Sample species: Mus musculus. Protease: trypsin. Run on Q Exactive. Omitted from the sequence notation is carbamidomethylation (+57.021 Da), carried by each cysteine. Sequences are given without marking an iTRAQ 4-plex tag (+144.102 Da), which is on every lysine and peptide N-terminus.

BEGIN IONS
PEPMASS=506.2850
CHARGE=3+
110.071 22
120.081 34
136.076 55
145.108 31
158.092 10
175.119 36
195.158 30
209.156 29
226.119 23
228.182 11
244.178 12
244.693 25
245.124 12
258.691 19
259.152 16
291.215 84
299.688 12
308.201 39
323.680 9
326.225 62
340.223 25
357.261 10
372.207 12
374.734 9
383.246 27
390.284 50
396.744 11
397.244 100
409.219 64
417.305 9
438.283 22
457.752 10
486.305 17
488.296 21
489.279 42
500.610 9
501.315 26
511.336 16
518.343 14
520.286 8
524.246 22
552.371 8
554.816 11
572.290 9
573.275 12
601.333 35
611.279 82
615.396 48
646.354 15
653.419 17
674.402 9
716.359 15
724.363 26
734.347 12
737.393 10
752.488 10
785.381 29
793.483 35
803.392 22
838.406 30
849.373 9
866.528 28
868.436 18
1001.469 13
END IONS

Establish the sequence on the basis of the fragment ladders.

Converting the precursor at m/z 506.2850 (3+) to neutral mass gives 1515.833 Da.

y series (read from the C-terminus; start 19.018, water plus a proton):
y1 175.119: +156.101 = R
y3 409.219: +234.100 = a gap, perhaps A + Y, or F + S, or H + P
y4 524.246: +115.027 = D
y5 611.279: +87.033 = S
y6 724.363: +113.084 = L/I
y7 838.406: +114.043 = N
y8 1001.469: +163.063 = Y
End of the y ladder to MH+: 515.37 = a gap, perhaps K(+144.10) + V, after taking off the terminal +144.10

The b series is read from the N-terminus and starts from a proton (1.007):
b1 417.305: +416.298 = K(+144.10) with the terminal +144.10
b? 793.483: +376.178 = a gap that this step does not resolve

Across the two ladders, b 417.305 to the complement of y 1001.469: 99.07 = V

From these steps alone: KVYNLSD(234.100 Da)R. Any L could be I.

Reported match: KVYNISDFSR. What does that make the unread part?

234.100 = FS (calculated 234.100)
The whole peptide comes to 1515.829 Da, against 1515.833 measured.

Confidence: very strong, 99%
Labelled peaks:
120.081 → imm F
136.076 → imm Y
145.108 → whole tag
158.092 → y(1)-17
175.119 → y(1)
209.156 → b(1)^2
245.124 → y(2)-17
258.691 → b(2)^2
340.223 → b(3)^2
397.244 → b(4)^2
409.219 → y(3)
417.305 → b(1)
488.296 → b(6)-18^2
500.610 → precursor-17^3
524.246 → y(4)
554.816 → b(7)^2
611.279 → y(5)
724.363 → y(6)
793.483 → b(4)
838.406 → y(7)
1001.469 → y(8)